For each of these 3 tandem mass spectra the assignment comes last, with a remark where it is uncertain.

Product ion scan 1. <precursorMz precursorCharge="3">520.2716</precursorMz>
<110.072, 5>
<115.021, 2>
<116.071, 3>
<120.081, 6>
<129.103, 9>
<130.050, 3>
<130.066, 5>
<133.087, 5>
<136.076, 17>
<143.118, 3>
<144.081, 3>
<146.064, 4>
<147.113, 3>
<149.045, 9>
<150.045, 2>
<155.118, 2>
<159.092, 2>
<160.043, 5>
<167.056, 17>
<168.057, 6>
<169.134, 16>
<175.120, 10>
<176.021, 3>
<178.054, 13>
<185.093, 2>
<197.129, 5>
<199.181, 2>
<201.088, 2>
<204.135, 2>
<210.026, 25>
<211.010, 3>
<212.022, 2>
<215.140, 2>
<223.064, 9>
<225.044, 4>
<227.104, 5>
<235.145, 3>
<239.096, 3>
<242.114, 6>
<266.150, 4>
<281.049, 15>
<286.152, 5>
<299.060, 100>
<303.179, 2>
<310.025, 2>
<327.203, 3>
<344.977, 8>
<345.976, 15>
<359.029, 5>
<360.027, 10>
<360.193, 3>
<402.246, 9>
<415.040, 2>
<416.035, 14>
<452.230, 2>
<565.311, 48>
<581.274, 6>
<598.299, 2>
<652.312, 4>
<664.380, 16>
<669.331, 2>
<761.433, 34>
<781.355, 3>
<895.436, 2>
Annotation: 175.120 -> y1 +R; 303.179 -> y2 +Q; 402.246 -> y3 +V; 565.311 -> y4 +Y; 664.380 -> y5 +V; 761.433 -> y6 +P; 598.299 -> b4; 669.331 -> b5 +A; 895.436 -> b7 +EP; 286.152 -> y2-17; 266.150 -> b2-17; 133.087 -> b2-18(2+); 452.230 -> b3-17; 581.274 -> b4-17; 652.312 -> b5-17; 781.355 -> b6-17; 360.193 -> PVY internal; 136.076 -> Imm-Y; 159.092 -> Imm-W
Best match: [Delta:H(2)C(2)]-QKWEAEPVYVQR
Match confidence: good
Modified residues: an acetaldehyde adduct on the N-terminus
Theoretical neutral mass: 1557.7940 Da
Matched intensity: 32%
Protein: Zinc-alpha-2-glycoprotein (AZGP1, P25311)
Taxon: Homo sapiens
Measured neutral mass: 1557.793 Da

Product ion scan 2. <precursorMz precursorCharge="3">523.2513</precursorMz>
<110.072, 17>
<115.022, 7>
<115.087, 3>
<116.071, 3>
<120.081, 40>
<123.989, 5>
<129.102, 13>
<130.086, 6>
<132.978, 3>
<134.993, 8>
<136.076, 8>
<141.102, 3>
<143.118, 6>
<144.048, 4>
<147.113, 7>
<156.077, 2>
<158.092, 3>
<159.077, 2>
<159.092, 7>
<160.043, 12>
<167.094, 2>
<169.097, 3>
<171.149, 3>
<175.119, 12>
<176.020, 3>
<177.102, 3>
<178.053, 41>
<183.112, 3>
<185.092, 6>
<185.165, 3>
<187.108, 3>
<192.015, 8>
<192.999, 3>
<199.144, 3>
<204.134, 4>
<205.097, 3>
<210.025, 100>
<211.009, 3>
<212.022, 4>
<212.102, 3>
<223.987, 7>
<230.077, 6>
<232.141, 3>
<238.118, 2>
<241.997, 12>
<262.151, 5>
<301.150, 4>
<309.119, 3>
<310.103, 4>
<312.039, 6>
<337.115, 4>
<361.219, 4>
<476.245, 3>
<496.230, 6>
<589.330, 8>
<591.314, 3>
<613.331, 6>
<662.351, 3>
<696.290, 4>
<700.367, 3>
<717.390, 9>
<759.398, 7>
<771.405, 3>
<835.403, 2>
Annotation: no ion series assigned
Best match: no peptide assigned
Measured neutral mass: 1566.732 Da

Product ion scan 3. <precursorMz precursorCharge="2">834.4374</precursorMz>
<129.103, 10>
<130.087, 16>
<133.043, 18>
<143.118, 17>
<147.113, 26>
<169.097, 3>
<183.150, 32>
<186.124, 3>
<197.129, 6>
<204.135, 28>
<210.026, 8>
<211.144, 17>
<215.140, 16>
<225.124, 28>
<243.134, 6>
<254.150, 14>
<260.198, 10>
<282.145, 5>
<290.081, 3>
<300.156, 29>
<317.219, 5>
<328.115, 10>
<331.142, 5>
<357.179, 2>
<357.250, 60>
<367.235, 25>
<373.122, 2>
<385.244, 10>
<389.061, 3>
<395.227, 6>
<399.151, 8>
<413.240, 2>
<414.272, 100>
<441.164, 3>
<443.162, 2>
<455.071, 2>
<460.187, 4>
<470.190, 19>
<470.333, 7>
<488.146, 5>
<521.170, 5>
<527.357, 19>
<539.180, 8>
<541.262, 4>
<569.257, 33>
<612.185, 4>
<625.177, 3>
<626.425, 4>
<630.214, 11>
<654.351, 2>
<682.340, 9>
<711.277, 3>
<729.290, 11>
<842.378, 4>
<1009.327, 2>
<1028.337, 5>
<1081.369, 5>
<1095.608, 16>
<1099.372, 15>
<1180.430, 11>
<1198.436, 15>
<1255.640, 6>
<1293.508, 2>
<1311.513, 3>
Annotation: 204.135 -> y1 +K[Carbamidomethyl]; 317.219 -> y2 +I; 414.272 -> y3 +P; 527.357 -> y4 +I; 626.425 -> y5 +V; 1095.608 -> y10; 1255.640 -> y11 +C[Carbamidomethyl]; 243.134 -> b2 +EL; 300.156 -> b3 +G; 413.240 -> b4 +I; 186.124 -> y1-18; 225.124 -> b2-18; 282.145 -> b3-18; 395.227 -> b4-18; 215.140 -> a2; 385.244 -> a4; 328.115 -> PDD internal; 331.142 -> GIC[Carbamidomethyl] internal; 357.179 -> DAAV internal; 399.151 -> PDDA internal; 470.190 -> PDDAA internal; 488.146 -> C[Carbamidomethyl]PDD internal; 569.257 -> PDDAAV internal; 133.043 -> Imm-C(cam)
Best match: ELGIC[Carbamidomethyl]PDDAAVIPIK[Carbamidomethyl]
Match confidence: speculative
Also possible: ELGIC[Carbamidomethyl]PD[Carbamidomethyl]DAAVIPIK - speculative; ELGIC[Carbamidomethyl]PDD[Carbamidomethyl]AAVIPIK - speculative
Same sequence; the site is what is uncertain.
Measured neutral mass: 1666.860 Da

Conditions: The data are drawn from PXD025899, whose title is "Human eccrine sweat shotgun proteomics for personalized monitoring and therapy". The sample comes from Homo sapiens. The digest was prepared with trypsin. Instrument | Q Exactive Plus. Note that fragments of known charge are reported as if singly charged.